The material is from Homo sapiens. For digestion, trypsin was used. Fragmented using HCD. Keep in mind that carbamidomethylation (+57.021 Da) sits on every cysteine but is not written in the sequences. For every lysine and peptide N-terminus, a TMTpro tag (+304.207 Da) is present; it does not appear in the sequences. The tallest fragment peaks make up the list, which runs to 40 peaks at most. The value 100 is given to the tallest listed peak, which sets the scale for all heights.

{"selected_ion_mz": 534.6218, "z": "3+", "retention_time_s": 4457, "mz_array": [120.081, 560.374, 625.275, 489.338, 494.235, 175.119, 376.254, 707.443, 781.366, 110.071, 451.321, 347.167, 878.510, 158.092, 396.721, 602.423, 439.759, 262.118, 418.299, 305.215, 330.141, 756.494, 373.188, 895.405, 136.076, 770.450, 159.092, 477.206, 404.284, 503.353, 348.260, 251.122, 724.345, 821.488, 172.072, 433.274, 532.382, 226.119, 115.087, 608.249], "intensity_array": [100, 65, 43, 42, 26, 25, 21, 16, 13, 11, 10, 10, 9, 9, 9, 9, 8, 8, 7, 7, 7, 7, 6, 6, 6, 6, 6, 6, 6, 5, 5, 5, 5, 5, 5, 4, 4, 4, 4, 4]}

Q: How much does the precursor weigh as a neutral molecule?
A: Neutral mass: 1600.844 Da; formula: (m/z − 1.00728) × 3.

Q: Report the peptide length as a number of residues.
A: 12 amino acid residues.

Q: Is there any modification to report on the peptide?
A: No modification to report.

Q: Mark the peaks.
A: 120.081 F immonium; 158.092 y(1)-NH3; 172.072 internal NG; 175.119 y(1); 262.118 internal FN; 305.215 whole tag; 330.141 y(3)-NH3; 347.167 y(3); 348.260 a(1); 376.254 b(1); 477.206 y(4)-NH3; 489.338 b(2); 494.235 y(4); 532.382 a(3); 560.374 b(3); 608.249 y(5)-NH3; 625.275 y(5); 707.443 b(4); 724.345 y(6); 781.366 y(7); 821.488 b(5); 878.510 b(6); 895.405 y(8)

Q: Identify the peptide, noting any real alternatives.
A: ALAFNGVMFGDR (0.99)

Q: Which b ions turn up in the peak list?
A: b1, b2, b3, b4, b5 and b6.

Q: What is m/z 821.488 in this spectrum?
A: The ion b(5) gives the peak at m/z 821.488; it corresponds to the first 5 residues (ALAFN), charge 1+.